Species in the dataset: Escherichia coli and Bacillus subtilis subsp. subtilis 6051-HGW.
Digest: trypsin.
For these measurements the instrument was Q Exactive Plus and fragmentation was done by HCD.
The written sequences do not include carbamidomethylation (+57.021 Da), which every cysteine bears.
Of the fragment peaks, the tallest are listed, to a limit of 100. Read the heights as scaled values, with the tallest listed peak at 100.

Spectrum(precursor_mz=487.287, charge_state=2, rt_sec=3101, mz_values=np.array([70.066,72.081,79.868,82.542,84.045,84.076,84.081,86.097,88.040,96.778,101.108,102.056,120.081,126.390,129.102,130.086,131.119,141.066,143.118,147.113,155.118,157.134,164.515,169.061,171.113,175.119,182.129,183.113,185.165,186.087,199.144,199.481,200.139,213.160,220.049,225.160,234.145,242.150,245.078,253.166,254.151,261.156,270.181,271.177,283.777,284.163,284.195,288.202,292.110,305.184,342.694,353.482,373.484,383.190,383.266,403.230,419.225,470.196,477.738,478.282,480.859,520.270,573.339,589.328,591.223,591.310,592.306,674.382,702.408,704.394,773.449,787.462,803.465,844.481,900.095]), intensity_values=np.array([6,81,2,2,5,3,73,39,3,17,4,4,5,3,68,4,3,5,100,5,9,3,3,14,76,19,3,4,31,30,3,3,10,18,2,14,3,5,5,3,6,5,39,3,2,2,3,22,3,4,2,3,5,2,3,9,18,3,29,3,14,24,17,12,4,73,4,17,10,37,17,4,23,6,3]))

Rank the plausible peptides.
AVVLATGGASK, probability 99%

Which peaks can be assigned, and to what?
147.11 is y1 | 234.15 is y2 | 305.18 is y3 | 419.23 is y5 | 520.27 is y6 | 591.31 is y7 | 704.39 is y8 | 803.47 is y9 | 171.11 is b2 | 270.18 is b3 | 383.27 is b4 | 129.10 is y1-18 | 130.09 is y1-17 | 143.12 is a2 | 478.28 is parent-18^2+ | 185.17 is int(VL-28) | 186.09 is int(GGA) | 199.14 is int(VV) | 213.16 is int(VL) | 284.20 is int(VLA) | 72.08 is imm. V | 84.08 is imm. K-17 | 86.10 is imm. L/I | 101.11 is imm. K

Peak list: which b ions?
b2, b3 and b4.

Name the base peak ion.
The signal at m/z 143.118 is annotated a2: the first 2 residues (AV), charge 1+, minus CO.

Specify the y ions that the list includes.
y1, y2, y3, y5, y6, y7, y8 and y9.